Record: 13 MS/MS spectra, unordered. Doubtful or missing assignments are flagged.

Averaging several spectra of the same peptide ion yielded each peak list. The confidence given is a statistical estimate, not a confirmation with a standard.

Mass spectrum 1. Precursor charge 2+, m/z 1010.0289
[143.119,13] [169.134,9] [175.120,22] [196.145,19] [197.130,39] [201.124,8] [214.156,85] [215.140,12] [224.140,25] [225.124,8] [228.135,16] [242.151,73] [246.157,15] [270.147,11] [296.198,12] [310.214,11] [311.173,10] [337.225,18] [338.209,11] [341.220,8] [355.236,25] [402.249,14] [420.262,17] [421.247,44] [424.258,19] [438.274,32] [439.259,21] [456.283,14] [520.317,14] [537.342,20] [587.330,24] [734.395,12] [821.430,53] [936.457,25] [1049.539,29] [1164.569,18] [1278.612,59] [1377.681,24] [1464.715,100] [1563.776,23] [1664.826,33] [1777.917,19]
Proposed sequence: QIITVSVNDLDSFGQGVAR (99%)
Molecular formula: C87H143N25O30
Explained intensity: 82%
Order not fixed by the main ion series: Q1-I2, G14-Q15, G16-V17
Explained peaks:
175.120  y1
197.130  IT-H2O internal
201.124  TV internal
214.156  a2
215.140  IT internal
224.140  b2-H2O
225.124  b2-NH3
228.135  GVA internal
242.151  b2
246.157  y2
337.225  b3-H2O
338.209  b3-NH3
355.236  b3
402.249  y4
438.274  b4-H2O
439.259  b4-NH3
456.283  b4
537.342  b5-H2O
587.330  y6
734.395  y7
821.430  y8
936.457  y9
1049.539  y10
1164.569  y11
1278.612  y12
1377.681  y13
1464.715  y14
1563.776  y15
1664.826  y16
1777.917  y17

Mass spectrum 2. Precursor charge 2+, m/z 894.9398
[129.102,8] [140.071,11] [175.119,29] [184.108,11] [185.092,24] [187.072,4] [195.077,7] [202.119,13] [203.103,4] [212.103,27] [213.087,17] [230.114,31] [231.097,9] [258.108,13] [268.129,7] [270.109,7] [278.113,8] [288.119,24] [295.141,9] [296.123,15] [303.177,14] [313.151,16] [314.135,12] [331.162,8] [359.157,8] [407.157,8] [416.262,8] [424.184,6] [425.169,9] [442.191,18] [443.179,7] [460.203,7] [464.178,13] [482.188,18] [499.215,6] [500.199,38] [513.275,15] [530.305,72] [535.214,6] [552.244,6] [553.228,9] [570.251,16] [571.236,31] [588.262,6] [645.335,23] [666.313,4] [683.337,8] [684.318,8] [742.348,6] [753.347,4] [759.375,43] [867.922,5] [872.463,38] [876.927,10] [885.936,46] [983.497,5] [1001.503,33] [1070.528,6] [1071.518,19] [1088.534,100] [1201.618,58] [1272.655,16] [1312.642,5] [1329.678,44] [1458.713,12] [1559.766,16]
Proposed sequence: QTTEGALSEINN[Deamidated]NLQR (95%)
Molecular formula: C72H121N23O30
Explained intensity: 83%
Order not fixed by the main ion series: Q1-T2
Explained peaks:
175.119  y1
185.092  TT-H2O internal
187.072  EG internal
202.119  a2
203.103  TT internal
212.103  b2-H2O
213.087  b2-NH3
230.114  b2
231.097  TE internal
258.108  EGA internal
270.109  TEG-H2O internal
288.119  TEG internal
303.177  y2
313.151  b3-H2O
314.135  b3-NH3
331.162  b3
359.157  TEGA internal
416.262  y3
442.191  b4-H2O
443.179  b4-NH3
460.203  b4
499.215  b5-H2O
500.199  b5-NH3
513.275  y4-NH3
530.305  y4
570.251  b6-H2O
571.236  b6-NH3
588.262  b6
645.335  y5
683.337  b7-H2O
684.318  b7-NH3
742.348  y6-NH3
759.375  y6
872.463  y7
885.936  parent-H2O 2+
983.497  y8-H2O
1001.503  y8
1070.528  y9-H2O
1088.534  y9
1201.618  y10
1272.655  y11
1312.642  y12-NH3
1329.678  y12
1458.713  y13
1559.766  y14

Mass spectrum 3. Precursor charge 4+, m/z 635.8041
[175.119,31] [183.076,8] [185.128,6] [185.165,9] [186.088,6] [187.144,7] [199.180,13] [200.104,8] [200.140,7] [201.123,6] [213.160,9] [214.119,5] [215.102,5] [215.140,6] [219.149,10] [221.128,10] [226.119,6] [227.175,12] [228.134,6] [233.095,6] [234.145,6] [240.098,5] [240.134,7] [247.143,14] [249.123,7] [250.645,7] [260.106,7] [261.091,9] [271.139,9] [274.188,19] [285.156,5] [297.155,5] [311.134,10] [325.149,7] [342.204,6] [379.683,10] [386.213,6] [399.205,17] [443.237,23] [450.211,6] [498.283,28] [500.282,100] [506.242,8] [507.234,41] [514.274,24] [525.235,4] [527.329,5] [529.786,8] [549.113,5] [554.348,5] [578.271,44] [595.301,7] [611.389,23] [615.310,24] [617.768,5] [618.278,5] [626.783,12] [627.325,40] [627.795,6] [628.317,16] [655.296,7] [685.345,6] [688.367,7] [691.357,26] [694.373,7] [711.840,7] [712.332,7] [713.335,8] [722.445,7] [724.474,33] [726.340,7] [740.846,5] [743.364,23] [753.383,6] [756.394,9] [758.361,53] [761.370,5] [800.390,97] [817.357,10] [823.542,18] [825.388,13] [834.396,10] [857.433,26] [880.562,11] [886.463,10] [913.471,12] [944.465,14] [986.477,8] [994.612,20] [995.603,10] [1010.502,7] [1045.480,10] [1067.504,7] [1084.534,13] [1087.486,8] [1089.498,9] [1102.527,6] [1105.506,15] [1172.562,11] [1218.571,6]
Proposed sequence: Q[Gln->pyro-Glu]AQQELRDW[Oxidation]NGLGTSVMEVSHR (98%)
Molecular formula: C106H166N34O37S
Explained intensity: 22%
Order not fixed by the main ion series: Q1-A2, Q4-L12, G13-T14, S20-H21
Explained peaks:
175.119  y1
183.076  b2
200.104  y3 2+
228.134  GLG internal
285.156  NGL internal
311.134  b3
379.683  y6 2+
399.205  y3
498.283  y4
627.325  y5
628.317  y12-NH3 2+
685.345  y13-NH3 2+
758.361  y6
857.433  y7
944.465  y8
1084.534  y10-H2O
1102.527  y10

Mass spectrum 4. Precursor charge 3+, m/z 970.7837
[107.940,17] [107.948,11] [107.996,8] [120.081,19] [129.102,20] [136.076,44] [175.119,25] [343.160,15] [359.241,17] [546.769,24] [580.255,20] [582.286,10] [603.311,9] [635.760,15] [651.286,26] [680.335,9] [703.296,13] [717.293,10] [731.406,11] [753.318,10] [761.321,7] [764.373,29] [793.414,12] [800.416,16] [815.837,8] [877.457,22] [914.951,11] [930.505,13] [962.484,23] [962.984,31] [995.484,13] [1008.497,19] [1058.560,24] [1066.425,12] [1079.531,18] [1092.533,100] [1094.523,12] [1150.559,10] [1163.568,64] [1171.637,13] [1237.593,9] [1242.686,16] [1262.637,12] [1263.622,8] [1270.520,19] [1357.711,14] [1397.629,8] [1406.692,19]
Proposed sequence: QQKPVWALC[Carbamidomethyl]N[Deamidated]DTAC[Carbamidomethyl]SAAMLLASAC[Carbamidomethyl]SR (90%)
Molecular formula: C120H196N36O40S4
Explained intensity: 21%
Order not fixed by the main ion series: Q1-A13, S22-S25
Explained peaks:
175.119  y1
580.255  y5
651.286  y6
764.373  y7
877.457  y8
1008.497  y9
1079.531  y10
1150.559  y11
1237.593  y12
1397.629  y13

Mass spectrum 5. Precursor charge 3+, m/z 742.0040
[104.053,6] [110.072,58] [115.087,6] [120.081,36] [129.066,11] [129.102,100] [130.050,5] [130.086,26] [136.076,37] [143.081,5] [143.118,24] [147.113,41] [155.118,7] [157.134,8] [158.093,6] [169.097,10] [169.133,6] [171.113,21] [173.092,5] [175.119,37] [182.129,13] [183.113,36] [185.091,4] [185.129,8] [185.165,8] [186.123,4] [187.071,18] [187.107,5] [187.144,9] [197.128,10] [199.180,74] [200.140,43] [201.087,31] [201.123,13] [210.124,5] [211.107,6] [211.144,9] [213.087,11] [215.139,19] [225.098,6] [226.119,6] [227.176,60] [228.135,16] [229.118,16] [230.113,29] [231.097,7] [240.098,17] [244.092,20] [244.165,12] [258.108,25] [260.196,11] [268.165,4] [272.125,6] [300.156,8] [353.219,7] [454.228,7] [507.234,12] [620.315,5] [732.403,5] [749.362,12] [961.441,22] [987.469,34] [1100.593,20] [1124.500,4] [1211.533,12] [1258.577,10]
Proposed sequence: QVGLEN[Deamidated]YAHSYPDELSGGMR (90%)
Molecular formula: C95H142N26O34S
Explained intensity: 25%
Order not fixed by the main ion series: Q1-V2, G3-H9, P12-D13, S16-M19
Explained peaks:
104.053  M immonium
110.072  H immonium
136.076  Y immonium
158.093  y1-NH3
175.119  y1
200.140  a2
210.124  b2-H2O
211.107  b2-NH3
228.135  b2
300.156  GLE internal
507.234  y5
620.315  y6
749.362  y7
961.441  y9
1124.500  y10
1211.533  y11

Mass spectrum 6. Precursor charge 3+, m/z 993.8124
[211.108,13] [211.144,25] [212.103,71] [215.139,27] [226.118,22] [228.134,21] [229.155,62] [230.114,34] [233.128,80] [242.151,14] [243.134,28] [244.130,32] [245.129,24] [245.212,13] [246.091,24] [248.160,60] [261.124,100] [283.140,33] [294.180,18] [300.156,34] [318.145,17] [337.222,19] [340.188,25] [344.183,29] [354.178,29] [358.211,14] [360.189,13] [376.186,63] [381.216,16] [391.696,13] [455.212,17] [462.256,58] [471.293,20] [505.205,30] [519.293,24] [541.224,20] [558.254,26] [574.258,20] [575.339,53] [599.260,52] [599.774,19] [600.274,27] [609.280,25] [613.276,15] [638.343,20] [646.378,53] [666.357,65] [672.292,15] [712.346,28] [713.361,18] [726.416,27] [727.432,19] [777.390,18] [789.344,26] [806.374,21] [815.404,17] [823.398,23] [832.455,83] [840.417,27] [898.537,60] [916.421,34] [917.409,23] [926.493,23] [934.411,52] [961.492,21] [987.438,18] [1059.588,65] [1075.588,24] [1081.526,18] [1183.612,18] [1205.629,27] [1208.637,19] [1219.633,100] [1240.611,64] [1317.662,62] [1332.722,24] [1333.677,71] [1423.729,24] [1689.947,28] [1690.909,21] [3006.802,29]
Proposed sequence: QVENSFTQPN[Deamidated]AAMNIQMLEWALDVTK (70%); else QVENSFTQPNAAMN[Deamidated]IQMLEWALDVTK (20%)
Same sequence; the site is what is uncertain.
Explained peaks (best match):
211.108  b2-NH3
228.134  b2
248.160  y2
300.156  ALD internal
462.256  y4
541.224  b5-NH3
558.254  b5
575.339  y5
646.378  y6
789.344  b7-NH3
806.374  b7
832.455  y7
916.421  b8-H2O
917.409  b8-NH3
934.411  b8
961.492  y8
1205.629  y10
1333.677  y11

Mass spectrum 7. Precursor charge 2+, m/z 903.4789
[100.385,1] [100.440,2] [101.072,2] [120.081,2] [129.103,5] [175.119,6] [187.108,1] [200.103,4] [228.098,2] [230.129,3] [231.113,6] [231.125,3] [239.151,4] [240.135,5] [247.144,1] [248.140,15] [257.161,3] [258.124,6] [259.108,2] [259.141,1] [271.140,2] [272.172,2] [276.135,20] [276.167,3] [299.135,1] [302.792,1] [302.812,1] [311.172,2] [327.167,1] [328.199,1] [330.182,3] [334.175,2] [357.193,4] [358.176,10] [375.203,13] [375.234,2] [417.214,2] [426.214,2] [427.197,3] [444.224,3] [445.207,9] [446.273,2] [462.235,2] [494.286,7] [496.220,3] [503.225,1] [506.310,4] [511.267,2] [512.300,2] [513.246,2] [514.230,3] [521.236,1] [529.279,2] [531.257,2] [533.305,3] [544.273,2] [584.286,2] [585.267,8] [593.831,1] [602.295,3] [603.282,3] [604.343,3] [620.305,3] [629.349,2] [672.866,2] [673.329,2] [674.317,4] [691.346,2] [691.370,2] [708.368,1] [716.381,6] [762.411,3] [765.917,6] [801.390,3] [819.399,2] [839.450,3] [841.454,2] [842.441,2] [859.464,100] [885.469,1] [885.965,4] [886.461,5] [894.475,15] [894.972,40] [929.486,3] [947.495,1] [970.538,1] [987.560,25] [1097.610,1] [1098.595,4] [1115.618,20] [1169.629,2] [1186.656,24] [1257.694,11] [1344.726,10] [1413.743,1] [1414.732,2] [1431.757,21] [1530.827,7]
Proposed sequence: QFVSSAAQKPASASAVTR (99%)
Molecular formula: C77H128N24O26
Explained intensity: 71%
Order not fixed by the main ion series: none
Explained peaks:
101.072  a1
120.081  F immonium
175.119  y1
187.108  VS internal
200.103  AQ internal
247.144  FV internal
248.140  a2
257.161  QK internal
258.124  b2-H2O
259.108  b2-NH3
259.141  y2-NH3
271.140  AAQ internal
276.135  b2
276.167  y2
327.167  PASA internal
328.199  AQK internal
334.175  FVS internal
357.193  b3-H2O
358.176  b3-NH3
375.203  b3
375.234  y3
444.224  b4-H2O
445.207  b4-NH3
446.273  y4
462.235  b4
494.286  y10 2+
531.257  b5-H2O
533.305  y5
593.831  y12 2+
602.295  b6-H2O
603.282  b6-NH3
604.343  y6
620.305  b6
629.349  y13 2+
672.866  y14 2+
673.329  b7-H2O
674.317  b7-NH3
691.346  b7
691.370  y7
762.411  y8
801.390  b8-H2O
819.399  b8
839.450  y17 2+
841.454  y9-H2O
842.441  y9-NH3
859.464  y9
894.475  parent-H2O 2+
894.972  parent-NH3 2+
929.486  b9-H2O
947.495  b9
970.538  y10-NH3
987.560  y10
1169.629  y12-NH3
1186.656  y12
1257.694  y13
1344.726  y14

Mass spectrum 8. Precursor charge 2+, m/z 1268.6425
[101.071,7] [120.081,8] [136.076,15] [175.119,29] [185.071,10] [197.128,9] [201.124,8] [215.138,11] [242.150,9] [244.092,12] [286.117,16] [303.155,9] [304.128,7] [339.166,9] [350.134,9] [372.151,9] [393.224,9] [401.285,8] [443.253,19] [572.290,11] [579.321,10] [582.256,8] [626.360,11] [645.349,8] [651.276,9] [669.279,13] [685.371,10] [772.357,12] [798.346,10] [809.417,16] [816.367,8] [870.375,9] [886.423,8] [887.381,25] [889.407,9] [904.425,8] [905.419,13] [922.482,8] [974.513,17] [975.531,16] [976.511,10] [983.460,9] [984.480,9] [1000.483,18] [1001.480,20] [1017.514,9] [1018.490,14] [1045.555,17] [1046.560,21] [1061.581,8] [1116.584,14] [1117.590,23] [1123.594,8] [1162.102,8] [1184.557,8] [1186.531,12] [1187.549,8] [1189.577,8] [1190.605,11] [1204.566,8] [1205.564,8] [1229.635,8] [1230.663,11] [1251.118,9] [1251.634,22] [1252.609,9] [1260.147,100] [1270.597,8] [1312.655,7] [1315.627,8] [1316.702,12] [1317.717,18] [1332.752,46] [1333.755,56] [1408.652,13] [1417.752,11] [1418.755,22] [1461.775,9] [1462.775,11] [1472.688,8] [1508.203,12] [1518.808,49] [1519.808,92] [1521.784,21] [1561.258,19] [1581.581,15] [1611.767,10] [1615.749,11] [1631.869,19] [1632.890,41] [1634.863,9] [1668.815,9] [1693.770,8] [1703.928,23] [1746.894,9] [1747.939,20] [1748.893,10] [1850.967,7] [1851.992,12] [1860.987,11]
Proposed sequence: QLNEN[Deamidated]SFAITTSLAASEIEDLIR (65%); else QLN[Deamidated]ENSFAITTSLAASEIEDLIR (30%)
Same sequence; the site is what is uncertain.
Explained peaks (best match):
101.071  a1
120.081  F immonium
175.119  y1
242.150  b2
339.166  b3-NH3
350.134  N[Deamidated]SF internal
401.285  y3
582.256  b5-H2O
645.349  y5
669.279  b6-H2O
816.367  b7-H2O
887.381  b8-H2O
905.419  b8
974.513  y8
975.531  y8 iso1
1000.483  b9-H2O
1001.480  b9-NH3
1017.514  y19-H2O 2+
1018.490  b9
1045.555  y9
1046.560  y9 iso1
1116.584  y10
1260.147  parent-NH3 2+
1316.702  y12
1317.717  y12 iso1
1417.752  y13
1518.808  y14
1631.869  y15

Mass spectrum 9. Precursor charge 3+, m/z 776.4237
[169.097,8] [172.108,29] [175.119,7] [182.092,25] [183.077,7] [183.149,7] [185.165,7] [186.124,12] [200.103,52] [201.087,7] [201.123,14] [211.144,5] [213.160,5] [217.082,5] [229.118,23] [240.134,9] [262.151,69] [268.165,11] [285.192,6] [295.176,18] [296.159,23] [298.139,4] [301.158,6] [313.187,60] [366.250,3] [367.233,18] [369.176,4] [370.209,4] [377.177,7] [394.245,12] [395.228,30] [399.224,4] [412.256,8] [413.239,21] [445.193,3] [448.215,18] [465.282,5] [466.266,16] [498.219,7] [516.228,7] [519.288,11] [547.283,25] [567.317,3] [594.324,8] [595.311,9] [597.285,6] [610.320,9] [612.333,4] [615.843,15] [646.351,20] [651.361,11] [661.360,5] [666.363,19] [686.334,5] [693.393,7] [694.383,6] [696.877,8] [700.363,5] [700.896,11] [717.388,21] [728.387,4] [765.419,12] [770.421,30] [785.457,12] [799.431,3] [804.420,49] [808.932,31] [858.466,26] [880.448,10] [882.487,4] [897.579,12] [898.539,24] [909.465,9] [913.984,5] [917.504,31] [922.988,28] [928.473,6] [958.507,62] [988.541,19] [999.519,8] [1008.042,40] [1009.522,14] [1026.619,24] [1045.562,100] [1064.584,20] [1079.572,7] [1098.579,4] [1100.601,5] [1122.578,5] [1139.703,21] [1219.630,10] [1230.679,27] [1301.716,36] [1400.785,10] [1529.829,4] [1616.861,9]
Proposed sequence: QAIVAEVSEVAKGALSAVVADSRG (90%)
Molecular formula: C99H171N29O35
Explained intensity: 62%
Order not fixed by the main ion series: Q1-A2, K12-G13, A14-G24
Explained peaks:
172.108  a2
182.092  b2-H2O
183.077  b2-NH3
185.165  IV-CO internal
186.124  KG internal
200.103  b2
201.087  AE internal
201.123  LS internal
213.160  IV internal
217.082  SE internal
229.118  EV internal
285.192  a3
295.176  b3-H2O
296.159  b3-NH3
301.158  y3-H2O
313.187  b3
394.245  b4-H2O
395.228  b4-NH3
399.224  VAEV internal
412.256  b4
413.239  IVAE internal
445.193  EVSE internal
465.282  b5-H2O
466.266  b5-NH3
594.324  b6-H2O
595.311  b6-NH3
612.333  b6
615.843  y13 2+
651.361  y14 2+
693.393  b7-H2O
694.383  b7-NH3
700.896  y15 2+
765.419  y16 2+
770.421  parent-H2O 3+
808.932  y17 2+
858.466  y18 2+
909.465  b9-H2O
913.984  y19-H2O 2+
922.988  y19 2+
958.507  y20 2+
999.519  y21-NH3 2+
1008.042  y21 2+
1009.522  b10-NH3
1045.562  y11
1064.584  y22 2+
1079.572  b11-H2O
1230.679  y13
1301.716  y14
1400.785  y15
1529.829  y16
1616.861  y17

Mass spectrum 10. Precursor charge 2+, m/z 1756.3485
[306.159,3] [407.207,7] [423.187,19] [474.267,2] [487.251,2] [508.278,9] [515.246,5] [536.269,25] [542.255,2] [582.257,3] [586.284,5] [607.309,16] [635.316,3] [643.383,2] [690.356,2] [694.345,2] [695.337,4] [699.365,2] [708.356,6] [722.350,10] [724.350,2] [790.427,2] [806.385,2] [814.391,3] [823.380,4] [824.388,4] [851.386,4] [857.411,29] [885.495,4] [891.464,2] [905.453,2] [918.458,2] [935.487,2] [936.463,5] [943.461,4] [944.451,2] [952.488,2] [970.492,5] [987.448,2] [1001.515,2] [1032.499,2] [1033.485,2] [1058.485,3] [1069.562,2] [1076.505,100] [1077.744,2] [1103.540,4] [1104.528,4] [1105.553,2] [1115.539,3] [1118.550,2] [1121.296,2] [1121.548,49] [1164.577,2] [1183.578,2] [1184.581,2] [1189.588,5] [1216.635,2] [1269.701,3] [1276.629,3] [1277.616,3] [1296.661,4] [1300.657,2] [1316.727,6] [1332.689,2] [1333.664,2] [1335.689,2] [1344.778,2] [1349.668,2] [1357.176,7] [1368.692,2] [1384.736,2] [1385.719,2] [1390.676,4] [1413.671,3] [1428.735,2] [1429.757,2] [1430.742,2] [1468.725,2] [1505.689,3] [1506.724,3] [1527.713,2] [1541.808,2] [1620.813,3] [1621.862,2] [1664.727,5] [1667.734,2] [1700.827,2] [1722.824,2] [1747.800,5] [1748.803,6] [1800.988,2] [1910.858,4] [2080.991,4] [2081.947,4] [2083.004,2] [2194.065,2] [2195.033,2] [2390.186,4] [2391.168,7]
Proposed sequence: Q[Gln->pyro-Glu]PVDIATDLNAPVLGLYGGQDN[Deamidated]SIPQESVETMR (98%)
Molecular formula: C151H239N39O55S
Explained intensity: 62%
Order not fixed by the main ion series: P2-D4, N10-A11, P12-V13, G15-Y17, G18-N22, P25-Q26, V29-E30, M32-R33
Explained peaks:
306.159  y2
407.207  y3
423.187  b4
508.278  a5
536.269  b5
607.309  b6
635.316  y5
643.383  PVLGLY internal
690.356  b7-H2O
708.356  b7
722.350  y6
823.380  b8
824.388  b8 iso1
851.386  y7
918.458  b9-H2O
936.463  b9
1032.499  b10-H2O
1033.485  b10-NH3
1058.485  y9-H2O
1076.505  y9
1103.540  b11-H2O
1104.528  b11-NH3
1121.548  b11
1189.588  y10
1276.629  y11
1277.616  y11 iso1
1300.657  b13-NH3
1430.742  b14
1700.827  y32 2+
1748.803  y16
2081.947  y19
2195.033  y20
2391.168  y22

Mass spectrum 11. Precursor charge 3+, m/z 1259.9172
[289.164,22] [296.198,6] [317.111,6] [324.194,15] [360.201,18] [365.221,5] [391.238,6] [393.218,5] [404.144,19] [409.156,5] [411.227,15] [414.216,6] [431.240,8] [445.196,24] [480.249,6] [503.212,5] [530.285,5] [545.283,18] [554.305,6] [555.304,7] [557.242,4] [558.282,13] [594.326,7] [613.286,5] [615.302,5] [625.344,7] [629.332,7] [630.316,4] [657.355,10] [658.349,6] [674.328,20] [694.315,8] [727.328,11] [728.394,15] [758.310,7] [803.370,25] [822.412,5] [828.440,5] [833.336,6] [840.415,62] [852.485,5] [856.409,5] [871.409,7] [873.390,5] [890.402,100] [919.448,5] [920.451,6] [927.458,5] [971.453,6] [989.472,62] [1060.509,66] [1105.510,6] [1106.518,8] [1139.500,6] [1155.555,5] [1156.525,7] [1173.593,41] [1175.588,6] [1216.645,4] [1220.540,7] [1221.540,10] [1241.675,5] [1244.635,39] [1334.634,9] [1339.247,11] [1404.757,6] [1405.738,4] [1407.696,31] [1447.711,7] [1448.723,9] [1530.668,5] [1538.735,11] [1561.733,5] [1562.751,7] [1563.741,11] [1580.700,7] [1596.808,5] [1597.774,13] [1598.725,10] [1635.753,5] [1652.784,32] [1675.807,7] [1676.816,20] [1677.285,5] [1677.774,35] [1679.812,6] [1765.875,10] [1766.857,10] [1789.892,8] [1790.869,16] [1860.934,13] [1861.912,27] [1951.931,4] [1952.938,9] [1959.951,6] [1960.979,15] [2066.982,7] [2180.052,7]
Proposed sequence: Q[Gln->pyro-Glu]LVSSDNISNDPMN[Deamidated]VIDWINMYALAVSEENAAGGR (80%); else Q[Gln->pyro-Glu]LVSSDNISN[Deamidated]DPMNVIDWINMYALAVSEENAAGGR (20%)
Same sequence; the site is what is uncertain.
Explained peaks (best match):
289.164  y3
296.198  a3
317.111  SDN internal
324.194  b3
360.201  y4
393.218  b4-H2O
404.144  SSDN internal
409.156  NMY internal
411.227  b4
414.216  y5-NH3
431.240  y5
445.196  VSEE internal
480.249  b5-H2O
545.283  y6
613.286  b6
674.328  y7
727.328  b7
803.370  y8
822.412  b8-H2O
840.415  b8
890.402  y9
971.453  y10-H2O
989.472  y10
1060.509  y11
1139.500  b11-NH3
1156.525  b11
1173.593  y12
1244.635  y13
1407.696  y14
1538.735  y15
1580.700  b15-H2O
1598.725  b15
1635.753  y16-NH3
1652.784  y16
1765.875  y17
1766.857  y17 iso1
1951.931  y18
1952.938  y18 iso1
2066.982  y19
2180.052  y20

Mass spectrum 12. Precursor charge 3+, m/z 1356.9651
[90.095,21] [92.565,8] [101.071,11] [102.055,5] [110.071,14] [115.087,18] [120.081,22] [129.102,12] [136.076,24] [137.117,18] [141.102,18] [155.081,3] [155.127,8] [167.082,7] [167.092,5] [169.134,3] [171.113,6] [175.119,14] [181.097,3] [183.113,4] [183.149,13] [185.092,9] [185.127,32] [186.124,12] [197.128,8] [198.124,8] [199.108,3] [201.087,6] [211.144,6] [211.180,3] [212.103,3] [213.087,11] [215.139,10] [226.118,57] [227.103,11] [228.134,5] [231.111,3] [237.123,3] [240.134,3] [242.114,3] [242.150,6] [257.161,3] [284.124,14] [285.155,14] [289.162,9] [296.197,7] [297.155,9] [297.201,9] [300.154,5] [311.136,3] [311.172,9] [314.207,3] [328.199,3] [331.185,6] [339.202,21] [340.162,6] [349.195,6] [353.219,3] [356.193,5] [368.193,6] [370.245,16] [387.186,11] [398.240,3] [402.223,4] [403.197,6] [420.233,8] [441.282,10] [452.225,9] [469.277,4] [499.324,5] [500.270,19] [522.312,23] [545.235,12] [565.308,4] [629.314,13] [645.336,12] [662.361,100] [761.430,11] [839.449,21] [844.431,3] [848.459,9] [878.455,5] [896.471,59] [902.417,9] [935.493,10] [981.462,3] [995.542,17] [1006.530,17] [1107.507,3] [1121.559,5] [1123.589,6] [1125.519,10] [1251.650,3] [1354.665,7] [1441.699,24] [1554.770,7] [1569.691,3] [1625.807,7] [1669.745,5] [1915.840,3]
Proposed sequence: Q[Gln->pyro-Glu]AKTLVYC[Carbamidomethyl]SEGSPEGFN[Deamidated]PQLFTSGTTYDASSVPLYNR (90%)
Molecular formula: C180H266N44O62S
Explained intensity: 29%
Order not fixed by the main ion series: Q1-K3, T4-Y27
Explained peaks:
101.071  Q immonium
102.055  E immonium
120.081  F immonium
136.076  Y immonium
155.081  a2
175.119  y1
242.114  GSP internal
284.124  PEG internal
289.162  y2
296.197  TLV-H2O internal
311.172  b3
314.207  TLV internal
339.202  PQL internal
452.225  y3
565.308  y4
645.336  y5-NH3
662.361  y5
761.430  y6
848.459  y7
935.493  y8
1006.530  y9
1121.559  y10

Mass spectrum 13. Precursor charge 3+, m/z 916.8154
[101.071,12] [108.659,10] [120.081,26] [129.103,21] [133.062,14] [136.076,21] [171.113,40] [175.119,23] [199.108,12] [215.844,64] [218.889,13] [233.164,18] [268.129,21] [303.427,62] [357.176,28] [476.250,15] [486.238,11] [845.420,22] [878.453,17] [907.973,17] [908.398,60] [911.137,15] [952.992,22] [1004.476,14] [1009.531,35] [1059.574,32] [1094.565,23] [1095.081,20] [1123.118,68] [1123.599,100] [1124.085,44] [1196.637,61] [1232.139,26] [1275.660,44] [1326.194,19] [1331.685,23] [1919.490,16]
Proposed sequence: PTSAFGGIIAFNRELDAETAQAIISR (90%)
Molecular formula: C121H194N34O39
Explained intensity: 52%
Order not fixed by the main ion series: G7-I8, A10-D16, A17-S25
Explained peaks:
101.071  Q immonium
120.081  F immonium
171.113  a2
175.119  y1
199.108  b2
268.129  b3-H2O
357.176  b4
486.238  b5-H2O
845.420  b16 2+
911.137  parent-NH3 3+
952.992  y17 2+
1009.531  y18 2+
1059.574  y10
1094.565  y20 2+
1095.081  y20 2+ iso1
1123.118  y21 2+
1196.637  y22 2+
1232.139  y23 2+
1275.660  y24 2+
1326.194  y25 2+

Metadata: The sample analysed here came from Escherichia coli. Fragmented by HCD.